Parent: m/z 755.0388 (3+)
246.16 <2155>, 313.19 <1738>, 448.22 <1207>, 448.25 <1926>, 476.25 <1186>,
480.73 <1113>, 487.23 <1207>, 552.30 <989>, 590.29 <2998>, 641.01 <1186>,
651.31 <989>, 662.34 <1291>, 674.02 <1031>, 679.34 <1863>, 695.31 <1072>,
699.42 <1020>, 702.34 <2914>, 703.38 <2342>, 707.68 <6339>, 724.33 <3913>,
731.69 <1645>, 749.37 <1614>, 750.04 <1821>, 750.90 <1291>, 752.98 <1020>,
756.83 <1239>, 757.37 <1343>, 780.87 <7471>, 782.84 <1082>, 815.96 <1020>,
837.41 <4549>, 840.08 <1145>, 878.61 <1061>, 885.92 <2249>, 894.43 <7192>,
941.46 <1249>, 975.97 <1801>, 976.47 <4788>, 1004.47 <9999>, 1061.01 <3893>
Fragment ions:
y8^2	480.73
y12^2	724.33
y13^2	780.87
y14^2	837.41
y15^2	894.43
y16^2	975.97
y17^2	1004.47
y18^2	1061.01
y18^3	707.68
b4	313.19
b5	476.25
b6	590.29
b7	703.38
y15-17^2	885.92
a5	448.25
precursor-17^3	749.37
int(LGYN)	448.22
Candidates, best first:
#1 AALGYNILTQEEAQ[+0.9840]HVYDAR, probability 75%
#2 AALGYNILTQ[+0.9840]EEAQHVYDAR, probability 10%
#3 other, probability 15%
The fragments leave the site open.
Measured neutral mass: 2262.095 Da

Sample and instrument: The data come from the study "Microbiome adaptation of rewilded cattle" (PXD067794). Species of origin: Bos taurus. Experimental condition: material: feces; setting: rewilded free-ranging herd, forest and coastal foraging; extract: microbial cell protein, in-gel tryptic digest. Digested with trypsin. Instrument of acquisition: timsTOF Pro.